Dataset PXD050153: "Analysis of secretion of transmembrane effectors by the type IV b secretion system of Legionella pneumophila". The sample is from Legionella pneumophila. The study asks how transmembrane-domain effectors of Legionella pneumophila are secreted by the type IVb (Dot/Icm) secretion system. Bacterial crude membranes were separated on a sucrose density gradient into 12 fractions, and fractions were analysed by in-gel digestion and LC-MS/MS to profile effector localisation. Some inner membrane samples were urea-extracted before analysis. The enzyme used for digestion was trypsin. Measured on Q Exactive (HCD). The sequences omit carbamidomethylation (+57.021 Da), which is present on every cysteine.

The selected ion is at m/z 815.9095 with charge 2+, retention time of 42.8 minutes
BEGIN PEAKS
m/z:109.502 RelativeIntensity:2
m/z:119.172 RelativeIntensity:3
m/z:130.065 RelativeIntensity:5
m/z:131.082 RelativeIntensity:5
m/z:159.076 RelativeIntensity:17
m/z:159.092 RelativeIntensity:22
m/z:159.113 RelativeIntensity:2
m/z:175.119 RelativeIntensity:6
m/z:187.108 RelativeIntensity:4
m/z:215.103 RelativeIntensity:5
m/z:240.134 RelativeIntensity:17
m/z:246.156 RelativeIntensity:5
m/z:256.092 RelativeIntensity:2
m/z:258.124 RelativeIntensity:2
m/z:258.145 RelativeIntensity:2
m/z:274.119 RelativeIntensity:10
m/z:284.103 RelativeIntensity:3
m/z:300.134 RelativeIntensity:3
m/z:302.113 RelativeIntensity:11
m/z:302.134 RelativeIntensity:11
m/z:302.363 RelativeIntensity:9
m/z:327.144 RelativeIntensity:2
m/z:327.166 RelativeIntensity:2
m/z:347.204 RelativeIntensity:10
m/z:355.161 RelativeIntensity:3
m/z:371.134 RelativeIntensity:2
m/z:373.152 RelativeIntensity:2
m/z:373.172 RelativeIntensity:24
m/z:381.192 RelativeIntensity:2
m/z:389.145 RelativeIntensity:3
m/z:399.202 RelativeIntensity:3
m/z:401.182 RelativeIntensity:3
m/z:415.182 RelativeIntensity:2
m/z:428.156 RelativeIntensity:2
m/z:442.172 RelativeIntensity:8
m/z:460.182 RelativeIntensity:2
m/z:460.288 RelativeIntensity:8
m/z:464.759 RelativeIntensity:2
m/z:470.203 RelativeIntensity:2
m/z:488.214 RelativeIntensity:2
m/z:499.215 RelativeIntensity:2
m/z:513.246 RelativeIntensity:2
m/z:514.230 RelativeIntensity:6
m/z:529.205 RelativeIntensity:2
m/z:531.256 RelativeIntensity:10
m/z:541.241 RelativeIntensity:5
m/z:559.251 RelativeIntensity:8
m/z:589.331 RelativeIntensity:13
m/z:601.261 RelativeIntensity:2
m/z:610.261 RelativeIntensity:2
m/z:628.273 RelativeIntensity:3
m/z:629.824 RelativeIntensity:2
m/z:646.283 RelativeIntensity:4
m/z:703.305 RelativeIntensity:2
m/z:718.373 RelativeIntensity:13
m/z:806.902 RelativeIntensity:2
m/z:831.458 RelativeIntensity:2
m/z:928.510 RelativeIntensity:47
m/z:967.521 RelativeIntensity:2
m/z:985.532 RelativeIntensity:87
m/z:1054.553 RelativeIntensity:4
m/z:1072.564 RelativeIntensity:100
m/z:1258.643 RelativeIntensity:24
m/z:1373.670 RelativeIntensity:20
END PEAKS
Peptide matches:
- ASVDWSGPIEELTAR | 0.99
Mods: none
Precursor error: +2.8 ppm
Matched intensity: 88%
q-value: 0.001
Precursor neutral mass: 1629.804 Da
Fragment matches:
ion	m/z
a2	131.08
b2	159.08
imm. W	159.09
int SV-CO	159.11
y1	175.12
int SV	187.11
int VD	215.10
b3-H2O	240.13
y2	246.16
b3	258.15
int WS	274.12
int DW	302.11
int SVD	302.13
y3	347.20
b4-H2O	355.16
int DWS-H2O	371.13
b4	373.17
int DWS	389.15
int VDW	401.18
y4	460.29
y8++	464.76
int SVDW	488.21
a5	531.26
b5-H2O	541.24
b5	559.25
y5	589.33
b6-H2O	628.27
y11++	629.82
b6	646.28
b7	703.31
y6	718.37
prec-H2O++	806.90
y7	831.46
y8	928.51
y9-H2O	967.52
y9	985.53
y10-H2O	1054.55
y10	1072.56
y11	1258.64
y12	1373.67